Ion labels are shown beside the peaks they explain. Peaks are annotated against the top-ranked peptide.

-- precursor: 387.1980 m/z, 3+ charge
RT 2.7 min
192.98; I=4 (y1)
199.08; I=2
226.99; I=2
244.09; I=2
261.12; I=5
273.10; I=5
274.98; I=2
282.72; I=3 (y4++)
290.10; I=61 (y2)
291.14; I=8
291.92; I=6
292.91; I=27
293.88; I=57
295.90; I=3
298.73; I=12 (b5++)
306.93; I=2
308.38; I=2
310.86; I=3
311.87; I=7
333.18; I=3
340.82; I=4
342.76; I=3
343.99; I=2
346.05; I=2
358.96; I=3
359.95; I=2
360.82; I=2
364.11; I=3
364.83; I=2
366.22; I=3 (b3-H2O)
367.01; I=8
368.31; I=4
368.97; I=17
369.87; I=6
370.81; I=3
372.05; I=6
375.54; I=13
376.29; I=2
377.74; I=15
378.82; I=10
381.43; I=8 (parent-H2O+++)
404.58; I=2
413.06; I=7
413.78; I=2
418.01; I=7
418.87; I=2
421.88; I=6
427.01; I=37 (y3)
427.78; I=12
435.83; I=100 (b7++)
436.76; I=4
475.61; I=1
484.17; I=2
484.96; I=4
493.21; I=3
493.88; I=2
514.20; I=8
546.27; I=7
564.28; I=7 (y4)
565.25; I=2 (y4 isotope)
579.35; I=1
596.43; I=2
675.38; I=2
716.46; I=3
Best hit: KRVPDHHPC[+71.0371]
ID confidence: 0.90
Molecular formula: C49H78N18O13S | Error: +0.5 ppm | Explained intensity: 43% | Cleavages seen: 4 of 8 | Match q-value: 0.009 | Protein match: T-complex protein 1 subunit beta (Cct2, P80314) | Protein positions: 527-535 | Residues the ladder does not order: K1-D5

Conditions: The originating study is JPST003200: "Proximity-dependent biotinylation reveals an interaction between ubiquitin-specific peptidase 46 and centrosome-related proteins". Taxonomy: Mus musculus. Sample conditions: strain: Neuro2a; material: cells; treatment: biotin; extract: streptavidin pull-down, SDS-PAGE gel slice, in-gel trypsin digest; method: nanoLC C18, LTQ-Orbitrap Velos Pro, data-dependent CID. The digestion used trypsin. Fragment m/z values are accurate only to about 0.5.